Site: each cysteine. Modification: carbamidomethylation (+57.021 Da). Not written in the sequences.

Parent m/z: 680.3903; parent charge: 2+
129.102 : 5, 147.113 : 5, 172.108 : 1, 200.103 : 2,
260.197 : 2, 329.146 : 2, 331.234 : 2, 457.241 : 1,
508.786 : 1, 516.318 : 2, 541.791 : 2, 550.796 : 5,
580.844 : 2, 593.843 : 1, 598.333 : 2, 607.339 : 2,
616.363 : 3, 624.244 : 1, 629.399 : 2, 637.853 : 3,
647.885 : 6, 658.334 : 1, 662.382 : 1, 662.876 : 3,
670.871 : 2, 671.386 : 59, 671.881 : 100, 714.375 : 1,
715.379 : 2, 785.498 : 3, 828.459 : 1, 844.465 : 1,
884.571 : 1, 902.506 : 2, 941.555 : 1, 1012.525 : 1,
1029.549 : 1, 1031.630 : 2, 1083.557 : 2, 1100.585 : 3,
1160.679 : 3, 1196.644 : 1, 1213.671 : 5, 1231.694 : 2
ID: QAEFVRIGQALK
How sure: firm, 99%
Also possible: none close
PTMs: none | Order taken from the database: G8-Q9
Peaks accounted for: 129.102 (y1-H2O), 147.113 (y1), 172.108 (a2), 200.103 (b2), 260.197 (y2), 329.146 (b3), 331.234 (y3), 516.318 (y5), 541.791 (b10-H2O 2+), 550.796 (b10 2+), 580.844 (y10 2+), 598.333 (b11-H2O 2+), 607.339 (b11 2+), 616.363 (y11 2+), 629.399 (y6), 671.386 (precursor-H2O 2+), 671.881 (precursor-NH3 2+), 785.498 (y7), 844.465 (b7), 884.571 (y8), 1012.525 (b9-NH3), 1029.549 (b9), 1031.630 (y9), 1083.557 (b10-NH3), 1100.585 (b10), 1160.679 (y10), 1196.644 (b11-NH3), 1213.671 (b11)

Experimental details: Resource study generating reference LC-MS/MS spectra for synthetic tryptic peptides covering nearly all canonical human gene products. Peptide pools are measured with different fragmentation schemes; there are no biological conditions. The sample: run type: standard. Fragmentation used: HCD. The peptides are synthetic standards.